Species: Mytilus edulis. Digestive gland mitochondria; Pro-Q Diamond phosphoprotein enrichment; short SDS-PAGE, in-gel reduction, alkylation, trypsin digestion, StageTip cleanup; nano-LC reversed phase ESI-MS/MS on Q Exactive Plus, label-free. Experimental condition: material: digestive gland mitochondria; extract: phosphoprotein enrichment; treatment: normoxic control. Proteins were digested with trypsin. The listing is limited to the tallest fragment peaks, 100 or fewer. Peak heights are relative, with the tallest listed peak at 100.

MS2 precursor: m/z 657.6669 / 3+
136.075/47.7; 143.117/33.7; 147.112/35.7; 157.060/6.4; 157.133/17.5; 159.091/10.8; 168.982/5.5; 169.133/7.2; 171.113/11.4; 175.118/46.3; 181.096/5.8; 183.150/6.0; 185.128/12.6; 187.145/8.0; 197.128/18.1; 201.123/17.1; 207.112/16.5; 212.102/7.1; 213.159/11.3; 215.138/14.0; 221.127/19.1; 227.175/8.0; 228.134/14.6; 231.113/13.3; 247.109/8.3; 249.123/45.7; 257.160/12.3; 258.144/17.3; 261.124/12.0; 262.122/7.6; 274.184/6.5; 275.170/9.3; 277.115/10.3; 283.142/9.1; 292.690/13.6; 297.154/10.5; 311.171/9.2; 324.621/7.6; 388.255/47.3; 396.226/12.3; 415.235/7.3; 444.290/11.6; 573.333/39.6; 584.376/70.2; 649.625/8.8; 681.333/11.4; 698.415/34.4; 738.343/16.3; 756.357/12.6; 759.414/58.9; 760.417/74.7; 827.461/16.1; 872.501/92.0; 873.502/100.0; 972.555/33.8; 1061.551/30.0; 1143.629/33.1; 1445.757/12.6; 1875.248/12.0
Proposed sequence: LAFTFNSESFENPVLQK (confidence 99%)
Modified residues: none
Formula: C91H135N21O28
Calculated monoisotopic mass: 1969.9785 Da
Precursor error: +0.2 ppm
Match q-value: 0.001
Observed mass: 1969.979 Da
Residues the ladder does not order: L1-A2, F3-E8, S9-F10, P13-V14
Fragment annotation: 147.11 -> y1 | 157.13 -> a2 | 185.13 -> b2 | 257.16 -> y2-H2O | 258.14 -> y2-NH3 | 275.17 -> y2 | 292.69 -> y5²⁺ | 311.17 -> NPV internal | 388.26 -> y3 | 415.24 -> b4-H2O | 584.38 -> y5 | 698.42 -> y6 | 827.46 -> y7 | 1061.55 -> y9
Probable second peptide in the scan: GLGNVLWEAVVR, 2+, precursor 656.87. Ions: 171.11 -> b2 | 175.12 -> y1 | 228.13 -> b3 | 274.18 -> y2 | 444.29 -> y4 | 573.33 -> y5 | 759.41 -> y6 | 872.50 -> y7